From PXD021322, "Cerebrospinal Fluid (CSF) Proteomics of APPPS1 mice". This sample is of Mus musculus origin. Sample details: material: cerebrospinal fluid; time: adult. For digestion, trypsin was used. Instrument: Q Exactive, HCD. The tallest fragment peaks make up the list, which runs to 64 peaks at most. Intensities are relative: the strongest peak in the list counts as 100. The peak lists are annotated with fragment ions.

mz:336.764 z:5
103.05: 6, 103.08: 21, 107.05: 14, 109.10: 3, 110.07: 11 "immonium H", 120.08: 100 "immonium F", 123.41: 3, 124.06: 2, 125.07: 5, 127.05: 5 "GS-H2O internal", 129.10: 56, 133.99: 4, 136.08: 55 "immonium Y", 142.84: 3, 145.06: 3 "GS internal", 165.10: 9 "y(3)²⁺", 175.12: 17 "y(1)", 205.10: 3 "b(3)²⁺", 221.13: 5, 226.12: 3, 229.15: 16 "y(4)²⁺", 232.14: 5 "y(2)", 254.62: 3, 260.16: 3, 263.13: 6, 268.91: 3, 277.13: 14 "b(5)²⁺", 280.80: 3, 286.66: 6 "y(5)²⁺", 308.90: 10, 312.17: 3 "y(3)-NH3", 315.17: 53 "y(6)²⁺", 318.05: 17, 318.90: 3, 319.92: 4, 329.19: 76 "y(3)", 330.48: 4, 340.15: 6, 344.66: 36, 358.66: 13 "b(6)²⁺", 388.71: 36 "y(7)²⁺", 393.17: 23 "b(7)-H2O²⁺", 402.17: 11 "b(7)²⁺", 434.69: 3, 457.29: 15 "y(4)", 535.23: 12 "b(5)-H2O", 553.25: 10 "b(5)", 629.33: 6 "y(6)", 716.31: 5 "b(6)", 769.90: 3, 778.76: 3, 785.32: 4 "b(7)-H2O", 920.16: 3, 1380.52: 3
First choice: HRDGSYSTFGDKPGR [very high, 99%]
Mods: none
Elemental formula: C71H106N24O24
Calculated mass: 1678.7812 Da
Backbone bonds with an ion: 11 of 14
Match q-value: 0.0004
From protein: Alpha-2-macroglobulin-P (A2m, Q6GQT1)
Protein's organism: Mus musculus
Stretches of unproven order: H1-D3, G4-S5